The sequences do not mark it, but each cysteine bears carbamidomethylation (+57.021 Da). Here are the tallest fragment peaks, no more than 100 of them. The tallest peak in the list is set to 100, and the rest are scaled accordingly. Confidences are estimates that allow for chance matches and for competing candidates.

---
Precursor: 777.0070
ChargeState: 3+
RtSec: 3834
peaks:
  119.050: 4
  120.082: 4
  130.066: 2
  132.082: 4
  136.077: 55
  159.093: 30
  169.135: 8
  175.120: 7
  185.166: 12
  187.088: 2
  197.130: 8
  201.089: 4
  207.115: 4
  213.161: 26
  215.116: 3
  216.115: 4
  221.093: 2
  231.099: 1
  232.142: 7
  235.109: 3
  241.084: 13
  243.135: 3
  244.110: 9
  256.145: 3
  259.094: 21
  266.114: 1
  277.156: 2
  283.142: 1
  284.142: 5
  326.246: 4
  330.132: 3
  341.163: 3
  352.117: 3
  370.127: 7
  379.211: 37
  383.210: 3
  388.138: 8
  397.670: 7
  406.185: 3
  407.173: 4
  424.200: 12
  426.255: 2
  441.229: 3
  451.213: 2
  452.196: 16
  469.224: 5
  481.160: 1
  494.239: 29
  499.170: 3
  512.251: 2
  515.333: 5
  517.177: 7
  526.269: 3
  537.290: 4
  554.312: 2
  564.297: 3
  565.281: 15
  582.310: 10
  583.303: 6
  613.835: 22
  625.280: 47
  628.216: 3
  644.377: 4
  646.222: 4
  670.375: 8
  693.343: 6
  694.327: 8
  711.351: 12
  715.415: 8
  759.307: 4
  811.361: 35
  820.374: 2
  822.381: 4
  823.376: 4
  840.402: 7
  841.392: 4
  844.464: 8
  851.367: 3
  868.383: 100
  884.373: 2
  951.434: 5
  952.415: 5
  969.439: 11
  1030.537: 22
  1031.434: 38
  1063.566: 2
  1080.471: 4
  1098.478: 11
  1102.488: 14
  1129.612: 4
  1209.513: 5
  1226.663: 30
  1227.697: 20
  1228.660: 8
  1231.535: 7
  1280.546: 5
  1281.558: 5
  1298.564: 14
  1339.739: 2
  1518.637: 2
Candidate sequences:
1. QGPWLEEEEEAYGWMDFGR (almost certain, 99%)
Formula: C105H141N25O34S; Theoretical neutral mass: 2327.9793 Da; Mass error: +8.5 ppm; Measured neutral mass: 2327.999 Da; Order not shown by the fragments: Q1-P3
Fragment annotation: y7 = 868.383 | imm. Y = 136.077 | y5 = 625.280 | y3 = 379.211 | y6 = 811.361 | imm. W = 159.093 | y4 = 494.239 | int. EE = 259.094 | b4-NH3 = 452.196 | b5-NH3 = 565.281 | y9 = 1102.488 | b11 = 1298.564 | int. EE-H2O = 241.084 | b6 = 711.351 | b8 = 969.439 | b9 = 1098.478 | b5 = 582.310 | int. GW = 244.110 | int. EEE = 388.138 | b6-NH3 = 694.327 | y1 = 175.120 | int. EEE-H2O = 370.127 | y2 = 232.142 | b7 = 840.402 | y6-NH3++ = 397.670 | y10 = 1231.535 | b6-H2O = 693.343 | b4 = 469.224 | b11-H2O M+1 = 1281.558 | b8-H2O = 951.434 | int. PW = 284.142 | b10-H2O = 1209.513 | b8-NH3 = 952.415 | b11-H2O = 1280.546 | int. GW-CO = 216.115 | int. AY-CO = 207.115 | int. YGW = 407.173 | imm. F = 120.082 | b9-H2O = 1080.471 | int. EA = 201.089 | b7-H2O = 822.381 | a4 = 441.229 | int. PWLE = 526.269 | y6++ = 406.185 | b5-H2O = 564.297 | int. AY = 235.109 | int. EEA = 330.132 | y2-NH3 = 215.116 | int. GPW = 341.163 | int. LE = 243.135 | int. PW-CO = 256.145 | int. YG = 221.093 | b13 = 1518.637 | a5 = 554.312 | b4-H2O = 451.213 | b3 = 283.142 | b3-NH3 = 266.114 | int. EE-CO = 231.099

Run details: The sample derives from Homo sapiens. Protease used: trypsin. Fragmentation used: HCD.